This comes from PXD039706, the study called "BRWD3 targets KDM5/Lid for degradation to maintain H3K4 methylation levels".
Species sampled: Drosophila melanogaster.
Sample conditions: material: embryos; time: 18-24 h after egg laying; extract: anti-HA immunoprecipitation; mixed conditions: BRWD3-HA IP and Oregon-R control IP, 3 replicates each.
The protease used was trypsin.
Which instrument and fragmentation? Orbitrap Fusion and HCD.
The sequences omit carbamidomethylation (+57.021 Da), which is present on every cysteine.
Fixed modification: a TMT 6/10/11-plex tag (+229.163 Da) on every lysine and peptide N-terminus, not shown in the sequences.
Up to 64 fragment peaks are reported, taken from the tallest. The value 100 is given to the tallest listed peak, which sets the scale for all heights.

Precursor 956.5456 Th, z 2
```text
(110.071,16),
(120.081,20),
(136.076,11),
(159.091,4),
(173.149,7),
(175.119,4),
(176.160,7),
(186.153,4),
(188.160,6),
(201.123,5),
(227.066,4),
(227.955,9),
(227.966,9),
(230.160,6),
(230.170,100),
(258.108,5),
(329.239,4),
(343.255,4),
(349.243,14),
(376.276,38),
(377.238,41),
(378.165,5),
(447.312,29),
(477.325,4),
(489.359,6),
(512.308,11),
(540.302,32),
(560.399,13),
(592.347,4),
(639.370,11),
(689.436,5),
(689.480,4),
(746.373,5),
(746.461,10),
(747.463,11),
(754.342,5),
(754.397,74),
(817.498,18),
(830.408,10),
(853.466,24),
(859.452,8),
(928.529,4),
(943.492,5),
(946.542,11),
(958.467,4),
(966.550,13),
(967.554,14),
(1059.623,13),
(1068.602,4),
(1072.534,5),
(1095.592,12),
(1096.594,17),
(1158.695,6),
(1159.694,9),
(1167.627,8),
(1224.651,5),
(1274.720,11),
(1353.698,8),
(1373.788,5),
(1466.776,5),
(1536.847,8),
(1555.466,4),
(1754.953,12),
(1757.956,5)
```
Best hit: FYVDVLEAGELAK
Est. probability: 99%
Formula: C84[13C]8H144N16[15N]2O25 | Intensity explained: 67% | Bonds covered: 12 of 12 | Protein: Probable N-acetyltransferase san (san, Q9NHD5) | Taxon: Drosophila melanogaster | Order taken from the database: none
Annotated peaks: immonium F 120.081; immonium Y 136.076; cleaved tag 230.170; int. EAG 258.108; a1 349.243; y1 376.276; b1 377.238; int. YVD 378.165; y2 447.312; a2 512.308; b2 540.302; y3 560.399; b3 639.370; y4 689.436; y5 746.461; b4 754.397; y6 817.498; b5 853.466; y7-H2O 928.529; y7 946.542; b6 966.550; b6 isotope 967.554; y8 1059.623; b7 1095.592; y9 1158.695